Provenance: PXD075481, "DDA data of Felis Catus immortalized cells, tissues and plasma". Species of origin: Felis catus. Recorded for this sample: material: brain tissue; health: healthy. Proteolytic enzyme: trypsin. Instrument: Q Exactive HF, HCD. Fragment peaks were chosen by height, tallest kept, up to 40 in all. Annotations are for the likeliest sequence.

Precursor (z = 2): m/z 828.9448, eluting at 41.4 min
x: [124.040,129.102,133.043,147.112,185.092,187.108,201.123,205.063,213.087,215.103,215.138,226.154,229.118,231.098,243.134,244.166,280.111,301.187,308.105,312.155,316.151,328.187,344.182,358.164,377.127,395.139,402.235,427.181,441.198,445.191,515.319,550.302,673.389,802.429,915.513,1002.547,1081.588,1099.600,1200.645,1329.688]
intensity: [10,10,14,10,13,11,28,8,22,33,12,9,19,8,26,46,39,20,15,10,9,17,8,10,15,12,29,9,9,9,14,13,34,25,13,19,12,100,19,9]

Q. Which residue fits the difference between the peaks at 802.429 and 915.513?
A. The interval measures 113.084 and matches leucine or isoleucine (L/I), residue mass 113.084.

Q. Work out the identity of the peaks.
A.
* 147.112 = y1 +K
* 244.166 = y2 +P
* 301.187 = y3 +G
* 402.235 = y4 +T
* 515.319 = y5 +L
* 673.389 = y7 +GT
* 802.429 = y8 +E
* 915.513 = y9 +L
* 1002.547 = y10 +S
* 1099.600 = y11 +P
* 550.302 = y11²⁺
* 1200.645 = y12 +T
* 1329.688 = y13 +E
* 215.103 = b2 +VD
* 328.187 = b3 +I
* 129.102 = y1-H2O
* 226.154 = y2-H2O
* 1081.588 = y11-H2O
* 187.108 = a2
* 185.092 = internal-PS
* 201.123 = internal-SL
* 213.087 = internal-ET-H2O
* 215.138 = internal-TL
* 229.118 = internal-DI
* 231.098 = internal-ET
* 243.134 = internal-IE
* 344.182 = internal-IET
* 358.164 = internal-DIE

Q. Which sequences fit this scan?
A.
1. VDIETPSLEGTLTGPK | 0.99

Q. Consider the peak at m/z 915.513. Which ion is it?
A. For m/z 915.513, the assignment is y9: the last 9 residues (LEGTLTGPK), charge 1+.

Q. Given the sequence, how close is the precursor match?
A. The calculated m/z equals 828.9382; accordingly, the error equals +8.0 ppm.

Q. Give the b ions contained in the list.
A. b2 and b3.